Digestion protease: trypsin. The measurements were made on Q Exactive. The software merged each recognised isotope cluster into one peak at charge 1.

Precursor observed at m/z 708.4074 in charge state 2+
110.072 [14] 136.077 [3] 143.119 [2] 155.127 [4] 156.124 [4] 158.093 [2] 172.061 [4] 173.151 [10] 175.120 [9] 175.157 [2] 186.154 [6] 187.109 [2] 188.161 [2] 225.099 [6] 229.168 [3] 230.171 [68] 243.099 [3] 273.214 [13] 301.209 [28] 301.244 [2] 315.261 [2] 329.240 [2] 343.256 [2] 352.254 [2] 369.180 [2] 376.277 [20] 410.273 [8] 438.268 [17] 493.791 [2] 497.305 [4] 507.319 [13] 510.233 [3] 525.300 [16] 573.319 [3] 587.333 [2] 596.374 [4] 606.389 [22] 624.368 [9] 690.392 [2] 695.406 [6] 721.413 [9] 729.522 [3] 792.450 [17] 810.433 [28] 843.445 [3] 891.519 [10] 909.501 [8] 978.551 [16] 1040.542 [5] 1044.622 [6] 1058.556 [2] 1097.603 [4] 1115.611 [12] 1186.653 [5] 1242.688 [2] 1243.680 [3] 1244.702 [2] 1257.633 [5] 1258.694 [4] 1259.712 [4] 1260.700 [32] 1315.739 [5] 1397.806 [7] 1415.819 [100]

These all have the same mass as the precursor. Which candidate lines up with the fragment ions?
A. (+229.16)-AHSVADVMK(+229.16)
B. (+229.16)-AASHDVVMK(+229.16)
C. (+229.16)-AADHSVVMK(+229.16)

Pick A, (+229.16)-AHSVADVMK(+229.16). Tally of matched b and y ions: 16 for A, 8 for B and 8 for C.

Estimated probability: 99%
Fragment assignments:
1415.819	precursor+
230.171	intact tag
810.433	b6+
301.209	b1+
606.389	y3+
376.277	y1+
792.450	y5+
438.268	b2+
525.300	b3+
978.551	y7+
110.072	imm(H)
273.214	a1+
507.319	y2+
1115.611	y8+
891.519	y6+
624.368	b4+
721.413	y4+
909.501	b7+
410.273	a2+
695.406	b5+
225.099	int. HS
1040.542	b8+
596.374	a4+
497.305	a3+
1097.603	y8-H2O+
187.109	int. SV